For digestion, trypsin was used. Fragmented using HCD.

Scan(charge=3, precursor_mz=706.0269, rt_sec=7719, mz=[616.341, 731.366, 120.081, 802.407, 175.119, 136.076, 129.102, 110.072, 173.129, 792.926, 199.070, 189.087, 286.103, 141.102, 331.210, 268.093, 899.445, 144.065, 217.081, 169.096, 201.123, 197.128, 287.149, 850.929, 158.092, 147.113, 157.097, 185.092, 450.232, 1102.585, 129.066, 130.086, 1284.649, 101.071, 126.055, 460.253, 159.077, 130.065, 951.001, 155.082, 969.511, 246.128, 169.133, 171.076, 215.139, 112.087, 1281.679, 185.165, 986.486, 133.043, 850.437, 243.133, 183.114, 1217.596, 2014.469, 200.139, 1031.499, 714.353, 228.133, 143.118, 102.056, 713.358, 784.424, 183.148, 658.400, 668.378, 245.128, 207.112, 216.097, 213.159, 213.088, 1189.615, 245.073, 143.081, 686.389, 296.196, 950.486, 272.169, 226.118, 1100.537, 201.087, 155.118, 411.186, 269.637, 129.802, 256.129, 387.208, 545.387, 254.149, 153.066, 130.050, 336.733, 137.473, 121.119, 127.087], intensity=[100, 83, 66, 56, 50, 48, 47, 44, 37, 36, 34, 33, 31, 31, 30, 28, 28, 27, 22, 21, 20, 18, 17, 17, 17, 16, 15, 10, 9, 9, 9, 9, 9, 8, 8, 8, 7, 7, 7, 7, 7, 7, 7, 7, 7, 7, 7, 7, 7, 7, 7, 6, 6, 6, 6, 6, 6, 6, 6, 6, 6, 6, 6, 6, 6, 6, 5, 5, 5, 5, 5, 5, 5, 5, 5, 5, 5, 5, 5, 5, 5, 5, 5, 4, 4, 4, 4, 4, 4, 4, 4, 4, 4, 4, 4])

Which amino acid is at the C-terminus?
R (arginine).

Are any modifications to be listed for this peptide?
Yes, the peptide bears deamidation on N14.

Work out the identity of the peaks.
175.119 -> y1 +R; 331.210 -> y3 +GV; 460.253 -> y4 +E; 616.341 -> y6 +GV; 731.366 -> y7 +N[Deamidated]; 802.407 -> y8 +A; 899.445 -> y9 +P; 450.232 -> y9 2+; 986.486 -> y10 +S; 1281.679 -> y13 +PVV; 792.926 -> y15 2+ +FR; 850.437 -> y16 2+ +D; 950.486 -> y18 2+ +SL; 217.081 -> b2 +DT; 1031.499 -> b9; 1217.596 -> b11 +VS; 158.092 -> y1-NH3; 713.358 -> y7-H2O; 784.424 -> y15-NH3 2+; 199.070 -> b2-H2O; 286.103 -> b3-H2O; 189.087 -> a2; 1189.615 -> a11; 129.102 -> int. GV-CO; 141.102 -> int. PA-CO; 157.097 -> int. GV; 169.096 -> int. PA; 169.133 -> int. PV-CO; 173.129 -> int. SL-CO; 183.114 -> int. SL-H2O; 185.092 -> int. SP; 197.128 -> int. PV; 201.123 -> int. SL; 256.129 -> int. SPA; 296.196 -> int. PVV; 102.056 -> imm. E; 112.087 -> imm. R-NH3; 120.081 -> imm. F

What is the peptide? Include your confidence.
DTSLDFRPVVSPAN[Deamidated]GVEGVR
Assignment confidence: almost certain, 99%
Lower-ranked matches: none

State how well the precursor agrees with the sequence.
Since the calculated m/z is 706.0272, the error works out to -0.4 ppm.

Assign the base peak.
For m/z 616.341, the assignment is y6: the last 6 residues (GVEGVR), charge 1+.